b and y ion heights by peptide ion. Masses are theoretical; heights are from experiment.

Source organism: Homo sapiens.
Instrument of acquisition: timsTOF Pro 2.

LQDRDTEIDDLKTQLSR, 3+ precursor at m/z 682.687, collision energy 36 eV
262.151  85 <y2>
357.177  37 <b3>
366.722  100 <y6^2+>
375.235  79 <y3>
423.264  80 <y7^2+>
429.701  39 <b7^2+>
480.777  19 <y8^2+>
503.294  84 <y4>
538.291  89 <y9^2+>
594.833  64 <y10^2+>
601.270  15 <b10^2+>
604.341  96 <y5>
628.305  33 <b5>
729.353  51 <b6>
732.436  41 <y6>
772.384  59 <b13^2+>
836.413  69 <b14^2+>
845.442  50 <y14^2+>
845.520  78 <y7>
858.395  67 <b7>
902.955  51 <y15^2+>
960.547  39 <y8>
1075.574  60 <y9>
1086.506  46 <b9>
1188.658  8 <y10>
1201.533  55 <b10>
1314.617  59 <b11>

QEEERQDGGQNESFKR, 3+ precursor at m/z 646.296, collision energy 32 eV
303.214  43 <y2>
387.151  51 <b3>
450.282  19 <y3>
511.754  90 <y9^2+>
515.215  77 <b9^2+>
537.314  65 <y4>
666.357  34 <y5>
672.295  44 <b5>
711.348  67 <y12^2+>
780.400  38 <y6>
840.390  100 <y14^2+>
965.480  42 <y8>
1022.501  48 <y9>
1029.423  15 <b9>
1400.567  7 <b12>

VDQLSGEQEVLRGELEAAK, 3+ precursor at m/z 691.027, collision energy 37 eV
343.161  27 <b3>
607.841  34 <y11^2+>
717.378  31 <y7>
736.391  72 <y13^2+>
764.902  40 <y14^2+>
808.418  92 <y15^2+>
864.960  47 <y16^2+>
873.479  12 <y8>
891.947  100 <b16^2+>
928.989  40 <y17^2+>
986.443  20 <b9>
986.503  64 <y18^2+>
986.563  23 <y9>
1198.595  13 <b11>
1342.733  21 <y12>
1528.797  31 <y14>

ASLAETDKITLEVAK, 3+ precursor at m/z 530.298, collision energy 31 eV
272.160  36 <b3>
446.261  74 <y4>
451.289  82 <y8^2+>
472.240  12 <b5>
508.803  91 <y9^2+>
559.327  89 <y10^2+>
559.345  40 <y5>
623.848  100 <y11^2+>
659.367  87 <y12^2+>
660.393  59 <y6>
688.315  43 <b7>
715.909  98 <y13^2+>
759.425  100 <y14^2+>
773.477  22 <y7>
816.410  24 <b8>
901.572  48 <y8>
1016.599  72 <y9>
1117.646  12 <y10>

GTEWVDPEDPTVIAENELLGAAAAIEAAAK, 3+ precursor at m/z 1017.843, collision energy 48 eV
688.294  100 <b6>
744.425  33 <y8>
943.521  21 <y11>
1056.605  67 <y12>
1169.689  53 <y13>
1541.817  11 <y16>

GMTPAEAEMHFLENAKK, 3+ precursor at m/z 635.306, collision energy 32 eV
275.208  35 <y2>
290.117  23 <b3>
346.245  57 <y3>
425.245  37 <y7^2+>
460.288  38 <y4>
493.775  71 <y8^2+>
559.295  48 <y9^2+>
587.249  29 <b6>
589.330  19 <y5>
659.335  43 <y11^2+>
702.414  68 <y6>
723.856  44 <y12^2+>
759.375  28 <y13^2+>
807.901  100 <y14^2+>
849.483  65 <y7>
858.425  63 <y15^2+>
986.542  32 <y8>
1117.582  35 <y9>
1246.625  28 <y10>
1446.705  11 <y12>
1517.742  14 <y13>

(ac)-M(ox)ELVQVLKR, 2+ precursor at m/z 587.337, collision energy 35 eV
303.214  32 <y2>
319.096  45 <b2>
416.298  38 <y3>
432.180  54 <b3>
515.366  43 <y4>
531.248  24 <b4>
643.425  100 <y5>
659.307  24 <b5>
742.493  52 <y6>
855.577  39 <y7>
984.620  51 <y8>

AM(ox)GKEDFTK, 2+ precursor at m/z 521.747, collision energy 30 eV
395.229  100 <y3>
533.239  69 <b5>
639.298  41 <y5>
648.266  97 <b6>
795.334  47 <b7>
824.415  45 <y7>
896.382  71 <b8>

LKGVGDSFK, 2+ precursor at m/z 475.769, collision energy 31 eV
242.186  18 <b2>
294.181  24 <y2>
381.213  17 <y3>
398.276  19 <b4>
455.298  36 <b5>
496.240  20 <y4>
553.262  28 <y5>
570.325  33 <b6>
652.330  29 <y6>
657.357  22 <b7>
709.352  100 <y7>
804.425  20 <b8>
837.446  81 <y8>

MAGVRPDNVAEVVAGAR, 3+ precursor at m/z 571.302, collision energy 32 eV
258.142  28 <b5^2+>
260.106  34 <b3>
303.178  50 <y3>
359.175  27 <b4>
374.215  27 <y4>
421.203  39 <b8^2+>
470.737  31 <b9^2+>
473.283  33 <y5>
506.256  29 <b10^2+>
515.276  12 <b5>
570.777  41 <b11^2+>
572.352  100 <y6>
677.365  7 <y13^2+>
701.394  40 <y7>
727.356  23 <b7>
755.410  32 <y15^2+>
772.431  51 <y8>
790.929  40 <y16^2+>
841.398  30 <b8>
871.500  36 <y9>
940.467  50 <b9>
985.543  4 <y10>
1011.504  23 <b10>
1140.547  22 <b11>
1197.622  13 <y12>
1239.615  10 <b12>